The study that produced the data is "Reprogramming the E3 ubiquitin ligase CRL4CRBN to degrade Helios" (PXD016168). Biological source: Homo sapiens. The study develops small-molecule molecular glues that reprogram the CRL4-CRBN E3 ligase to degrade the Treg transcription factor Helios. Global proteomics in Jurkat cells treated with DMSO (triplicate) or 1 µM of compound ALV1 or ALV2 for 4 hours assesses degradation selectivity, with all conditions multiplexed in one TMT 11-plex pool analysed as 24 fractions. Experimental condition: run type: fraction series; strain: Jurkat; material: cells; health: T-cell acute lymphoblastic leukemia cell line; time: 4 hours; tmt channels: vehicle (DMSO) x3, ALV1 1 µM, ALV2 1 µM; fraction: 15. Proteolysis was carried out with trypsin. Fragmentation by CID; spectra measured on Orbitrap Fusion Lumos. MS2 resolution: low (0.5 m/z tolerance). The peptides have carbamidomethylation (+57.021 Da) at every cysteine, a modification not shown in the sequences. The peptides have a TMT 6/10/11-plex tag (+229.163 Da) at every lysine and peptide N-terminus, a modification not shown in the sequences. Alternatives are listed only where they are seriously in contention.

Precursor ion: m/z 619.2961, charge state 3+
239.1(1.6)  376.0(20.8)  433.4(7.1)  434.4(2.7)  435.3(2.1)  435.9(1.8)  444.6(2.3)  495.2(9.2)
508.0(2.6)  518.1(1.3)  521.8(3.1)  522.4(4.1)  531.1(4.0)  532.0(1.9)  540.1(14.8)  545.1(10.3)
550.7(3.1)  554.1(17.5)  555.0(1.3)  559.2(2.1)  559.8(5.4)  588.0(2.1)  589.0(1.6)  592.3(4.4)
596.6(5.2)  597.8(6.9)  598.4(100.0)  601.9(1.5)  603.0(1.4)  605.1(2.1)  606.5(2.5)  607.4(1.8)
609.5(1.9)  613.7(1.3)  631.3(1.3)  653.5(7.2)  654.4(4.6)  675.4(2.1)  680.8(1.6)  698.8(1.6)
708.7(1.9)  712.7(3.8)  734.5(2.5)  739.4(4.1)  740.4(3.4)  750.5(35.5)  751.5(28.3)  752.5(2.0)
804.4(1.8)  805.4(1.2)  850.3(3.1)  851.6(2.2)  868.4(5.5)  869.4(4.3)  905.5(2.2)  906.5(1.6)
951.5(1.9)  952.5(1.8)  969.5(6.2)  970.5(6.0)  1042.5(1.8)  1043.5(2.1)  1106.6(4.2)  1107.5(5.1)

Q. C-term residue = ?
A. The residue is lysine (K).

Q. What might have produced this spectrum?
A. CSM(+15.99)DETHPGYGK (0.99)

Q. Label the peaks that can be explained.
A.
y5(2+) 376.0
y2 433.4
y2 13C 434.4
y7(2+) 495.2
b7-H2O(2+) 545.1
b7(2+) 554.1
y3 596.6
y4 653.5
b4 739.4
y5 750.5
b5-H2O 850.3
b5 868.4
b6 969.5
b7 1106.6